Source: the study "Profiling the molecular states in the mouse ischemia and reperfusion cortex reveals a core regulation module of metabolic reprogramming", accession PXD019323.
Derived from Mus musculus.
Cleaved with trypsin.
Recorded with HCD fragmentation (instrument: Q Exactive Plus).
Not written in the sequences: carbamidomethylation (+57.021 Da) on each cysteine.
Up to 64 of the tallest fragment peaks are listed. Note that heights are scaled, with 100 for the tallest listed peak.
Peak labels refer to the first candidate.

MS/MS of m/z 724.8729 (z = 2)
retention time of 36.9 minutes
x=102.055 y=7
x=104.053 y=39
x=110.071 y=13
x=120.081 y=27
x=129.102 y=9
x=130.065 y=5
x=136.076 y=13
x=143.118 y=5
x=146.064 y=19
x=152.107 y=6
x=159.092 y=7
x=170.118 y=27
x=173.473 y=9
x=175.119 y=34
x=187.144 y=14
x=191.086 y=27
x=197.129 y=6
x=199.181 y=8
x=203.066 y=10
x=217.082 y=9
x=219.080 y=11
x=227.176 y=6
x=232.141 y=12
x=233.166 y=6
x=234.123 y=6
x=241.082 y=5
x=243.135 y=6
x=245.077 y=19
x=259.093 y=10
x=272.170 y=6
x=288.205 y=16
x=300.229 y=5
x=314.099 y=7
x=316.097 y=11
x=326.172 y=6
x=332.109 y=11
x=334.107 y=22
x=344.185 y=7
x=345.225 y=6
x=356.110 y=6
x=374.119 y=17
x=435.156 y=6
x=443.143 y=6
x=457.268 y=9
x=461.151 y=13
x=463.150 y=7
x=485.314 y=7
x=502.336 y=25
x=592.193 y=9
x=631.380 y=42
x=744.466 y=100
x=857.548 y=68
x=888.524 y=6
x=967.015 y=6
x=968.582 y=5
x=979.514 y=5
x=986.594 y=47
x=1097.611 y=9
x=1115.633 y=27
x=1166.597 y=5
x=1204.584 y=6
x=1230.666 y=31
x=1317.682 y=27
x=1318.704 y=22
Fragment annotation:
102.055	E immonium
104.053	M immonium
175.119	y1
191.086	a2
199.181	internal-IL-CO
203.066	internal-SD
217.082	internal-DE-CO
219.080	b2
227.176	internal-IL
241.082	internal-EE-H2O
243.135	internal-EI
245.077	internal-DE
259.093	internal-EE
288.205	y2
314.099	internal-SDE-H2O
316.097	b3-H2O
326.172	internal-EK[hydroxyisobutyryl]-H2O
332.109	internal-SDE
334.107	b3
344.185	internal-EK[hydroxyisobutyryl]
356.110	internal-DEE-H2O
374.119	internal-DEE
435.156	a4
457.268	internal-LEK[hydroxyisobutyryl]
461.151	internal-SDEE
463.150	b4
485.314	y3-NH3
502.336	y3
592.193	b5
631.380	y4
744.466	y5
857.548	y6
968.582	y7-H2O
986.594	y7
1115.633	y8
1230.666	y9
1317.682	y10
Best hit: MSDEEILEK[hydroxyisobutyryl]LR
Estimated confidence: probable
Molecular formula: C61H105N15O23S; Calculated mass: 1447.7228 Da; Precursor mass error: +5.8 ppm; Intensity explained: 73%; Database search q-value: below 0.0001; Neutral mass: 1447.731 Da